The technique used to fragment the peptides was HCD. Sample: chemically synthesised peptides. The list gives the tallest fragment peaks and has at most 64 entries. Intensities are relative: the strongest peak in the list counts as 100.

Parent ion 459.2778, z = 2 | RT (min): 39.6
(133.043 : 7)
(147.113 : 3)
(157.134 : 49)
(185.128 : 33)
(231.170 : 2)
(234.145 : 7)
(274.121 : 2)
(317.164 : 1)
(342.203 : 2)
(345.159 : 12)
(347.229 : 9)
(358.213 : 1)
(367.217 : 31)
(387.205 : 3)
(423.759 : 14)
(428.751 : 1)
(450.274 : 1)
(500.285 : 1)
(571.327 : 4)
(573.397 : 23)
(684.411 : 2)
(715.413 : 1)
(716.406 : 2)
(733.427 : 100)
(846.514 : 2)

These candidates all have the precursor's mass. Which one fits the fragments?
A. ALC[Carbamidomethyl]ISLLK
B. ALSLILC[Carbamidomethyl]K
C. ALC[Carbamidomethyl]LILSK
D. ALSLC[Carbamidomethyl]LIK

Best fit: C

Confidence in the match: very strong, 99%
Peaks accounted for: y6 733.43 | a2 157.13 | b2 185.13 | y6²⁺ 367.22 | y5 573.40 | y7²⁺ 423.76 | b3 345.16 | y3 347.23 | y2 234.15 | imm(C(cam)) 133.04 | b5 571.33 | internal-LC[Carbamidomethyl]L 387.21 | y1 147.11 | y7 846.51 | internal-LC[Carbamidomethyl] 274.12 | b6 684.41 | y6-NH3 716.41 | prec-H2O²⁺ 450.27 | a3 317.16 | y6-H2O²⁺ 358.21 | y6-H2O 715.41